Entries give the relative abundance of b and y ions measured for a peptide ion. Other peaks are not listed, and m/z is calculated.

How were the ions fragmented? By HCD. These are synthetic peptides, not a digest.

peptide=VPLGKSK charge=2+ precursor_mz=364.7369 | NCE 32
147.11 7 y1
197.13 9 b2
234.14 16 y2
266.68 1 y5^2
315.20 100 y6^2
362.24 4 y3
419.26 57 y4
532.35 75 y5
629.40 44 y6

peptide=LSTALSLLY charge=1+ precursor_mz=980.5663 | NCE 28
182.08 2 y1
201.12 19 b2
295.17 23 y2
302.17 6 b3
373.21 97 b4
408.25 2 y3
486.29 68 b5
495.28 6 y4
573.32 93 b6
608.37 6 y5
686.41 100 b7
780.45 2 y7
799.49 38 b8

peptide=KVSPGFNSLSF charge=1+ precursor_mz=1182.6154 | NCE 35
166.09 1 y1
228.17 4 b2
253.12 8 y2
315.20 10 b3
366.20 2 y3
412.26 2 b4
469.28 5 b5
567.28 4 y5
714.35 2 y6
730.39 16 b7
771.37 1 y7
817.42 13 b8
868.42 100 y8
930.50 20 b9
955.45 27 y9
1017.54 10 b10

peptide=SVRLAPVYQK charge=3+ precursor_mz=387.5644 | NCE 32
147.11 18 y1
172.11 5 b3^2
187.11 6 b2
228.65 1 b4^2
264.17 5 b5^2
275.17 17 y2
312.70 13 b6^2
317.68 18 y5^2
343.21 59 b3
438.23 50 y3
456.29 36 b4
487.79 1 y8^2
527.33 100 b5
537.30 22 y4
634.36 22 y5
723.45 4 b7

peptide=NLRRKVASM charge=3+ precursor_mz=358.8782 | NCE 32
150.06 100 y1
228.13 7 b2
237.09 14 y2
270.67 7 b4^2
334.72 44 b5^2
384.25 24 b6^2
419.77 27 b7^2
463.29 23 b8^2
540.34 16 b4

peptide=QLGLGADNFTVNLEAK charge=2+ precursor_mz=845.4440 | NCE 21
147.11 14 y1
218.15 46 y2
242.15 49 b2
299.17 31 b3
347.19 39 y3
412.26 52 b4
460.28 23 y4
469.28 10 b5
540.31 16 b6
574.32 72 y5
639.82 19 y12^2
655.34 11 b7
673.39 27 y6
696.36 20 y13^2
724.87 95 y14^2
769.38 6 b8
774.44 62 y7
781.41 17 y15^2
916.45 10 b9
921.50 31 y8
1017.50 3 b10
1035.55 37 y9
1116.57 10 b11
1150.57 67 y10
1221.61 31 y11
1230.61 4 b12
1278.63 100 y12
1343.70 5 b13
1391.72 11 y13
1448.74 43 y14
1472.74 8 b14
1543.78 1 b15